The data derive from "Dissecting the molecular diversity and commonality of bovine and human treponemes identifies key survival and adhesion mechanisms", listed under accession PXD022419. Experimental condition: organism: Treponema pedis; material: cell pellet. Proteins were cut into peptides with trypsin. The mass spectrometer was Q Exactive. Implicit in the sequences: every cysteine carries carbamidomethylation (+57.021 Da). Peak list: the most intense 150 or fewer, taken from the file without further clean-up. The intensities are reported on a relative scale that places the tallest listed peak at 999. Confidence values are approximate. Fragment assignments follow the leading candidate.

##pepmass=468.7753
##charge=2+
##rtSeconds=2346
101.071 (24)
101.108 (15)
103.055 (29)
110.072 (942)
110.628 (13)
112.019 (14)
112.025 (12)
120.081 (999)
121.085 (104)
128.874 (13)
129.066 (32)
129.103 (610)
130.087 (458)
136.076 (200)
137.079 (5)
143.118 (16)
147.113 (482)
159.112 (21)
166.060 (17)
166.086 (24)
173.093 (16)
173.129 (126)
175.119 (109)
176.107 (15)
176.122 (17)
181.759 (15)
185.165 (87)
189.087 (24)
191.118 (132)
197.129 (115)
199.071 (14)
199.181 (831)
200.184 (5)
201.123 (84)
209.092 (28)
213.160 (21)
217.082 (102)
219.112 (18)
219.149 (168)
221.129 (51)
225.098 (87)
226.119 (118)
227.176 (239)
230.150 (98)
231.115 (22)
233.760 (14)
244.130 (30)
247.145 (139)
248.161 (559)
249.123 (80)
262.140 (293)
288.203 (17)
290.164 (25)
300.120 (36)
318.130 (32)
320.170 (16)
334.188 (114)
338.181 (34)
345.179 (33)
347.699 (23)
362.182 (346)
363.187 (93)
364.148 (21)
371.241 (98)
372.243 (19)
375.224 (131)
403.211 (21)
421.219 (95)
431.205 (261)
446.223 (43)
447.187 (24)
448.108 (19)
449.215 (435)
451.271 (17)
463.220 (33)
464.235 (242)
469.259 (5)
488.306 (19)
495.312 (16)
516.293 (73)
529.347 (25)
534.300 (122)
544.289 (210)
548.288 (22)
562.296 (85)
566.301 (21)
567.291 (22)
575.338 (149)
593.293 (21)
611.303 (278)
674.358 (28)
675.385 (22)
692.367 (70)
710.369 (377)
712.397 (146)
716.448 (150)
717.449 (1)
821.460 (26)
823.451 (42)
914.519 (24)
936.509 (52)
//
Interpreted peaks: 147.113 y(1), 248.161 y(2), 464.235 y(4), 611.303 y(5), 710.369 y(6), 823.451 y(7), 227.176 b(2), 129.103 y(1)-18, 130.087 y(1)-17, 230.150 y(2)-18, 345.179 y(3)-18, 446.223 y(4)-18, 593.293 y(5)-18, 692.367 y(6)-18, 199.181 a(2), 185.165 int. IV-28, 189.087 int. TD-28, 199.071 int. TD-18, 213.160 int. IV, 217.082 int. TD, 219.149 int. VF-28, 221.129 int. FT-28, 231.115 int. FT-18, 247.145 int. VF, 249.123 int. FT, 300.120 int. TDT-18, 318.130 int. TDT, 364.148 int. FTD, 463.220 int. VFTD, 101.108 imm. K, 120.081 imm. F, 121.085 imm. F 13C, 200.184 a(2) 13C
Sequences that fit:
1. LIVFTDTK - 99%
Theoretical neutral mass: 935.5328 Da; Error: +3.5 ppm; Matched intensity: 53%; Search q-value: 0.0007; From protein: Glutamine--fructose-6-phosphate aminotransferase [isomerizing] (glmS, S5ZNS0)